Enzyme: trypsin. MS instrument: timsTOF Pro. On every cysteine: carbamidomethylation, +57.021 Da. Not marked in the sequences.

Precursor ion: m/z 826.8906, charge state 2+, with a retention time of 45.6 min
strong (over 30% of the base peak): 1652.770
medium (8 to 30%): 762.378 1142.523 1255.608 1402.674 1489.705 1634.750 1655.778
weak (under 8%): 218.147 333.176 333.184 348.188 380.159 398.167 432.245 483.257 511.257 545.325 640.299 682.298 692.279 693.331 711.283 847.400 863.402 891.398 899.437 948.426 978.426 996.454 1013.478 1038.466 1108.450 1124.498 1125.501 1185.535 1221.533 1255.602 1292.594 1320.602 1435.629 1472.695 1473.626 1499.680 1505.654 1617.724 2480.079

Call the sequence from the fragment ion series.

The 2+ precursor at m/z 826.8906 corresponds to a neutral mass of 1651.767 Da.

From the C-terminus, the y series, with water plus one proton (19.018) as its origin:
y2 218.147: +199.129 = a mass that would fit A + K
y3 333.176: +115.029 = D
y4 432.245: +99.069 = V
y5 545.325: +113.080 = L/I
y7 762.378: +217.053 = a mass that would fit C(+57.02) + G
y8 899.437: +137.059 = H
y9 1013.478: +114.041 = N
y10 1142.523: +129.045 = E
y11 1255.608: +113.085 = L/I
y12 1402.674: +147.066 = F
y13 1489.705: +87.031 = S
Delta mass, final y ion to intact peptide (MH+): 163.07 = Y

b ladder from the N-terminus, baseline proton = 1.007:
b? 398.167: +397.160 = residues not identified by this step
b? 511.257: +113.090 = L/I
b? 640.299: +129.042 = E
b? 891.398: +251.099 = a mass that would fit H + N
b? 948.426: +57.028 = G
b? 1108.450: +160.024 = C(+57.02)
b? 1221.533: +113.083 = L/I
b? 1320.602: +99.069 = V
b? 1435.629: +115.027 = D
From the end of the b ladder to the whole peptide (MH+, less water): 199.13 = a mass that would fit A + K

These singly charged ions give only part of the sequence: YSFLENHGCLVD(199.129 Da). Each L may be isoleucine.

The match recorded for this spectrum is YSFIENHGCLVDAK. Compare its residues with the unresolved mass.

199.129 Da is AK, whose residues add up to 199.132.
Peptide mass: 1651.766 Da (calculated).

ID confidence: 99%
Annotation:
218.147 → y2
333.176 → y3
348.188 → internal SFI
380.159 → b3-18
398.167 → b3
432.245 → y4
483.257 → a4
511.257 → b4
545.325 → y5
640.299 → b5
693.331 → y12-17^2
762.378 → y7
863.402 → a7
891.398 → b7
899.437 → y8
948.426 → b8
996.454 → y9-17
1013.478 → y9
1108.450 → b9
1125.501 → y10-17
1142.523 → y10
1221.533 → b10
1255.608 → y11
1320.602 → b11
1402.674 → y12
1435.629 → b12
1489.705 → y13
1652.770 → parent